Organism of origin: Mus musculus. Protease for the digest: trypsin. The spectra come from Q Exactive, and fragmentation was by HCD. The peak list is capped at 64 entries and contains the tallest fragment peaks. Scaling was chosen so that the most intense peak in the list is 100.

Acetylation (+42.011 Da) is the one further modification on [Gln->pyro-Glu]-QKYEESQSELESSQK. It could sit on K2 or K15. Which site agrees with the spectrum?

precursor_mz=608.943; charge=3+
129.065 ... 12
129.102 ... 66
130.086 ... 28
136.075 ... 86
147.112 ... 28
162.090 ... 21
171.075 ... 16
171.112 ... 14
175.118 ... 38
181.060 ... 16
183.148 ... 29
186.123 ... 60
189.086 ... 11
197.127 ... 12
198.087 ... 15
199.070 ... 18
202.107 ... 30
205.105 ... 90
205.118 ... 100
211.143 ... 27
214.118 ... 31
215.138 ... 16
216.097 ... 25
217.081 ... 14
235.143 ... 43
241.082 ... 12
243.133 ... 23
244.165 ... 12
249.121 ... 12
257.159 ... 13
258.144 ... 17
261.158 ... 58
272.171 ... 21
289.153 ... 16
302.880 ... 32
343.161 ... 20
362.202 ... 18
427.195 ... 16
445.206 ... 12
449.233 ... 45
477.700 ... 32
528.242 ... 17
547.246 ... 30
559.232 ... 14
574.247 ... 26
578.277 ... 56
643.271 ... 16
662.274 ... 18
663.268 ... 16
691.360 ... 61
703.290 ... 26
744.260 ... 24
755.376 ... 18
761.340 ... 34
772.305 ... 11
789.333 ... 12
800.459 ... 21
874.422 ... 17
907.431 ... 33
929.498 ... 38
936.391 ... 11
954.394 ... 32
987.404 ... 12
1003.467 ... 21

y4 at 449.233, y5 at 578.277 and y6 at 691.360 can be explained by K2 but not by K15. It sits on K2: [Gln->pyro-Glu]-QK[Acetyl]YEESQSELESSQK.

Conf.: 99%
Explained peaks:
y1: 147.112
y3: 362.202
y4: 449.233
y5: 578.277
y6: 691.360
y8: 907.431
b3: 445.206
b4: 574.247
b5: 703.290
y1-H2O: 129.102
y1-NH3: 130.086
y2-H2O: 257.159
y2-NH3: 258.144
b3-H2O: 427.195
b6-H2O: 772.305
b8-H2O: 987.404
Y immonium: 136.075
Another precursor seems to contribute: NVELVDGEEGR (2+), giving y1 175.118, b2 214.118, b3 343.161, y5 547.246, y6 662.274, y7 761.340, y8 874.422, y9 1003.467